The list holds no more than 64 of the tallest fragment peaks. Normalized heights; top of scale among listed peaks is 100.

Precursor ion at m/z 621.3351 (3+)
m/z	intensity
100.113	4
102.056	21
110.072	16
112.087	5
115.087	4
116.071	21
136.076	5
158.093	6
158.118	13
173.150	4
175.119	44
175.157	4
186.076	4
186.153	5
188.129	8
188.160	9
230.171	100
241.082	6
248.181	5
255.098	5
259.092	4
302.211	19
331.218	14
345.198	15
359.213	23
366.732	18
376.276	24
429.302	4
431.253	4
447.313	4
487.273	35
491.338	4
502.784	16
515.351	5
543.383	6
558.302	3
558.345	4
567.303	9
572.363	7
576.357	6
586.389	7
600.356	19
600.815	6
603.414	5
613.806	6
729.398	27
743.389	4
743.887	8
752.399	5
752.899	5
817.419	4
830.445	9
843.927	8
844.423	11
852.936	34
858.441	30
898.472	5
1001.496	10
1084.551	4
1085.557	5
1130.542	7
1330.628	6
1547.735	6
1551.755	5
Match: [+229.1629]-EQLEEE[+14.0157]EEAK[+229.1629]R [high]
PTMs: a TMT 6/10/11-plex tag on the N-terminus, methylation on E6 and a TMT 6/10/11-plex tag on K10 | Elemental formula: C73[13C]8H134N18[15N]2O29 | Precursor mass error: +0.0 ppm | Intensity explained: 65% | Backbone bonds with an ion: 10 of 10 | Protein match: Myosin-9 (Myh9, Q8VDD5) | Residues: 1343-1353 | Residues the ladder does not order: none
Annotated peaks:
- imm E, 102.056
- imm R-17, 112.087
- y1-17, 158.093
- y1, 175.119
- cleaved tag, 230.171
- int(EE-18), 241.082
- int(EE), 259.092
- y3^2+, 302.211
- a1, 331.218
- b1, 359.213
- y4^2+, 366.732
- int(AK[+229.1629]), 429.302
- y5^2+, 431.253
- b2, 487.273
- y6^2+, 502.784
- y2-17, 515.351
- y7-18^2+, 558.302
- int(EAK[+229.1629]), 558.345
- y7^2+, 567.303
- a3, 572.363
- y3-17, 586.389
- b3, 600.356
- y3, 603.414
- b4, 729.398
- y10-18^2+, 743.389
- y10-17^2+, 743.887
- y10^2+, 752.399
- y10^2+ iso1, 752.899
- a5, 830.445
- b5, 858.441
- b6, 1001.496
- b7, 1130.542
- b9, 1330.628

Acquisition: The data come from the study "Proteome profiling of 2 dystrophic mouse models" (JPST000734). Sample organism: Mus musculus. The sample: strain: C57BL/6 background; material: tibialis anterior muscle; health: mixed: healthy and Duchenne muscular dystrophy models; multiplexed genotypes: wild type, mdx, mdx52 (3 mice each); fraction: IEF fraction 40. Proteolysis: trypsin. Tandem mass spectra were obtained on Q Exactive by means of HCD fragmentation.